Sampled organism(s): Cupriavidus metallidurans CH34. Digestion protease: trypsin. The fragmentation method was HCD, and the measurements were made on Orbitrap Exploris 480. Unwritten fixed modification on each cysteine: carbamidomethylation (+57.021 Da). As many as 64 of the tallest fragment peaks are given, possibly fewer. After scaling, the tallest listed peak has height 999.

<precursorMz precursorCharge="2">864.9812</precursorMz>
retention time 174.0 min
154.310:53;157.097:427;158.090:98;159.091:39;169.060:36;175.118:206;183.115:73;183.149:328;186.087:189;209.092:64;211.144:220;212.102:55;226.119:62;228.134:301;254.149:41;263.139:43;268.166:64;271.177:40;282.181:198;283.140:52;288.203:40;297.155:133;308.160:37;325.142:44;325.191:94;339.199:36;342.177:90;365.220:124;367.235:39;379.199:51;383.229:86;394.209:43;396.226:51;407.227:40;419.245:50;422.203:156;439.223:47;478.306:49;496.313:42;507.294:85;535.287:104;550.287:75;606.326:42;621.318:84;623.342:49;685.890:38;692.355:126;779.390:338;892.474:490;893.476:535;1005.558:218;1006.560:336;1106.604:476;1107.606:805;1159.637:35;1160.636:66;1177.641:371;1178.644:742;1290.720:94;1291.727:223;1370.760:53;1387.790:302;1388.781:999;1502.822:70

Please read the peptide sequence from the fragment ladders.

For precursor m/z 864.9812 and charge 2+: neutral mass 1727.948 Da.

With water plus a proton (19.018) as the starting point, the y ladder from the C-terminus reads:
y1 175.118: +156.100 = R
y2 288.203: +113.085 = L/I
y3 419.245: +131.042 = M
y4 550.287: +131.042 = M
y5 621.318: +71.031 = A
y6 692.355: +71.037 = A
y7 779.390: +87.035 = S
y8 892.474: +113.084 = L/I
y9 1005.558: +113.084 = L/I
y10 1106.604: +101.046 = T
y11 1177.641: +71.037 = A
y12 1290.720: +113.079 = L/I
y13 1387.790: +97.070 = P
Delta mass, final y ion to intact peptide (MH+): 341.17 = an open gap

b ladder from the N-terminus, baseline proton = 1.007:
b ion 157.097: +156.090 = possibly R, or G + V
b ion 228.134: +71.037 = A
b ion 342.177: +114.043 = N
b ion 439.223: +97.046 = P
b ion 623.342: +184.119 = possibly A + L/I

From these steps alone: <gap 156.090>ANPLATLLSAAMMLR. Any L could be I.

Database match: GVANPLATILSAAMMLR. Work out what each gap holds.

- GV: calculated 156.090, observed 156.090
Its calculated mass is 1727.943 Da, and the precursor gives 1727.948.

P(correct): 99%
Fragment assignments:
ion	m/z
y1	175.12
y2	288.20
y3	419.25
y4	550.29
y5	621.32
y6	692.36
y7	779.39
y8	892.47
y9	1005.56
y10	1106.60
y11	1177.64
y12	1290.72
y13	1387.79
b2	157.10
b3	228.13
b4	342.18
b5	439.22
b7	623.34
y1-NH3	158.09
y2-NH3	271.18
y11-H2O	1159.64
y13-NH3	1370.76
b5-NH3	422.20
b6-NH3	535.29
b7-NH3	606.33
PL-CO internal	183.15
AN internal	186.09
PL internal	211.14
NP internal	212.10
PLA internal	282.18
ANP internal	283.14
PLAT internal	383.23
ANPL internal	396.23
PLATI internal	496.31
y8 isotope	893.48